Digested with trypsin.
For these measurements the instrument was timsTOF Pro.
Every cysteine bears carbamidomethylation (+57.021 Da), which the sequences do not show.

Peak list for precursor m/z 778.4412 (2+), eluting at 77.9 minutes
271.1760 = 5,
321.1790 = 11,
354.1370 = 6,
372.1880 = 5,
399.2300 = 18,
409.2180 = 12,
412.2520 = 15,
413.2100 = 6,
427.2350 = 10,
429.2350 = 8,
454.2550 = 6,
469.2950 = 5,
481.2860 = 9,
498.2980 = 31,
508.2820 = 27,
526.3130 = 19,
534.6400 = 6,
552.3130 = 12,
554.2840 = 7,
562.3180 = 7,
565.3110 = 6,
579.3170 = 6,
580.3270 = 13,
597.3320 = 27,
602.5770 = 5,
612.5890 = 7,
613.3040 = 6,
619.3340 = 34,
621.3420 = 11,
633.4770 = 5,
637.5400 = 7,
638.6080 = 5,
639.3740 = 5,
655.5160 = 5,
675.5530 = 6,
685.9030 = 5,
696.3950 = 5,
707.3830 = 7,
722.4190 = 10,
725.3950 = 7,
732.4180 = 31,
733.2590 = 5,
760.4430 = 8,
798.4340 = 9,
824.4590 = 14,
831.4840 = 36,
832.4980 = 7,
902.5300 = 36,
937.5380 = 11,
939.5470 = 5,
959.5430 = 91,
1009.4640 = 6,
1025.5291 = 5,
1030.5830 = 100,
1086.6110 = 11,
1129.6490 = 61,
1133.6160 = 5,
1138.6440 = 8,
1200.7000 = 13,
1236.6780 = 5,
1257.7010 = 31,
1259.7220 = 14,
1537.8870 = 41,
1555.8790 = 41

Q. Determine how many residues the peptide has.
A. Number of residues: 19.

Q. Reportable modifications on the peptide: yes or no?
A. No, nothing to report.

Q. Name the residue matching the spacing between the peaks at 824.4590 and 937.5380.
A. The residue mass of leucine or isoleucine (L/I) is 113.0841, which matches the gap of 113.0790.

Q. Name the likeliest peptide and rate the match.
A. GAGIGAVAGAVLGAAVSSK, confident

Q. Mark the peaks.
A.
- y12, 1030.5830
- y11, 959.5430
- y13, 1129.6490
- precursor, 1555.8790
- y10, 902.5300
- y9, 831.4840
- y7, 619.3340
- y15, 1257.7010
- y8, 732.4180
- b8, 597.3320
- b7-H2O, 508.2820
- a6, 399.2300
- b11, 824.4590
- y14, 1200.7000
- b6-H2O, 409.2180
- b12, 937.5380
- y3, 321.1790
- b6, 427.2350
- b10-H2O, 707.3830
- y6, 562.3180
- b10, 725.3950
- b8-H2O, 579.3170
- y16 2+, 685.9030

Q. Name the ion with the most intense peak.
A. The identity of the m/z 1030.5830 peak is y12: the last 12 residues (AGAVLGAAVSSK), charge 1+.

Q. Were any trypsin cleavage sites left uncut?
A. None.